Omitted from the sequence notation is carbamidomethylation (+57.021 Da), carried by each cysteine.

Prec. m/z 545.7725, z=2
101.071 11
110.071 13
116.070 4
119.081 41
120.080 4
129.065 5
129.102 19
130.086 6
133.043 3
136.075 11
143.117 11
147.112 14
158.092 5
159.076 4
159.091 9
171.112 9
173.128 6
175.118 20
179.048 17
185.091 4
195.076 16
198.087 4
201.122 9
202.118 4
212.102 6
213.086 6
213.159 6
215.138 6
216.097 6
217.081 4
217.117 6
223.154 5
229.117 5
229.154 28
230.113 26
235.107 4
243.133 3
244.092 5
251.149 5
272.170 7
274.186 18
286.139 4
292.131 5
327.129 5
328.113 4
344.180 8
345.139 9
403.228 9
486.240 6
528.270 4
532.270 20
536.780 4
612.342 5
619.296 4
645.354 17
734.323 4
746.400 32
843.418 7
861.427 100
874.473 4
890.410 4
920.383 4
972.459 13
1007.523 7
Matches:
1. TQDTLEEVR 99%
Modified residues: none; Calculated mass: 1089.5302 Da; From protein: Myosin heavy chain, striated muscle-like isoform X1 (LOC116299520, A0A6P8IE54); Residues: 1052-1060; Order not shown by the fragments: T1-Q2
Annotated peaks: y(1) at 175.118; y(2) at 274.186; y(3) at 403.228; y(4) at 532.270; y(5) at 645.354; y(6) at 746.400; y(7) at 861.427; b(2) at 230.113; b(3) at 345.139; y(1)-NH3 at 158.092; y(7)-H2O at 843.418; y(8)-NH3 at 972.459; y(8)-H2O^2+ at 486.240; b(2)-H2O at 212.102; b(2)-NH3 at 213.086; b(3)-H2O at 327.129; b(3)-NH3 at 328.113; a(2) at 202.118; internal EV-CO at 201.122; internal TL at 215.138; internal QD-CO at 216.097; internal DT at 217.081; internal EV at 229.117; internal LE at 243.133; internal QD at 244.092; internal TLE at 344.180; immonium Q at 101.071

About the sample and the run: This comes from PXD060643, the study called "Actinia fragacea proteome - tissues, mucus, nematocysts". Organism: Actinia fragacea. Experimental condition: extract: SDT buffer protein extract, trypsin digest. The protease here was trypsin. Instrument = Q Exactive HF.